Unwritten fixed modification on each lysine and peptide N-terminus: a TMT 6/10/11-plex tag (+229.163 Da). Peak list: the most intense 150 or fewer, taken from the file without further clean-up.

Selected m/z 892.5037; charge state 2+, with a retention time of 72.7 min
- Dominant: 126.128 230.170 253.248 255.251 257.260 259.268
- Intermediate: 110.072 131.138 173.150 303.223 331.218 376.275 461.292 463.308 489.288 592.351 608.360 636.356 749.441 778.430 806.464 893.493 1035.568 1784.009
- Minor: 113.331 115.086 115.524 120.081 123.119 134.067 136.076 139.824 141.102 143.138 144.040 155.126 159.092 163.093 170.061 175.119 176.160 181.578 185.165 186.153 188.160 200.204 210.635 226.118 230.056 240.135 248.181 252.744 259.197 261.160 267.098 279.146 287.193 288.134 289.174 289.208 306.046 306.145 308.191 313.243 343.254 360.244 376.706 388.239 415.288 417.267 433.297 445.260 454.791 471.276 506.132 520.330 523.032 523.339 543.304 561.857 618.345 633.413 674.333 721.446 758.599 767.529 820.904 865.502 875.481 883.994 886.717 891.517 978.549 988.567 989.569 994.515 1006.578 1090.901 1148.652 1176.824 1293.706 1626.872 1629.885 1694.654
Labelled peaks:
120.081,imm F
126.128,reporter
131.138,reporter
159.092,imm W
230.170,tag ion
288.134,internal GTF-H2O
303.223,a1
306.145,internal GTF
331.218,b1
360.244,a2
376.275,y1
388.239,b2
461.292,a3
463.308,y2
471.276,b3-H2O
489.288,b3
592.351,y3
608.360,a4
618.345,b4-H2O
636.356,b4
721.446,a5
749.441,b5
778.430,y4
806.464,b6
875.481,b7-H2O
883.994,precursor-NH3++
978.549,y6
988.567,b8-H2O
989.569,b8-H2O isotope
1006.578,b8
1035.568,y7
1148.652,y8
1784.009,precursor
Assignment: TGTFLGSLWESK, probability 99%
Precursor mass error: +0.4 ppm | Matched intensity: 44% | Bonds covered: 10 of 11 | Measured neutral mass: 1782.993 Da | Stretches of unproven order: S7-L8

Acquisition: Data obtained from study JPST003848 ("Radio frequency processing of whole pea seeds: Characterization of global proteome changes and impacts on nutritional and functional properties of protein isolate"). Biological source: Lathyrus oleraceus subsp. oleraceus. The sample: material: seed protein isolate. Proteins were cut into peptides with trypsin. Instrument | Q Exactive.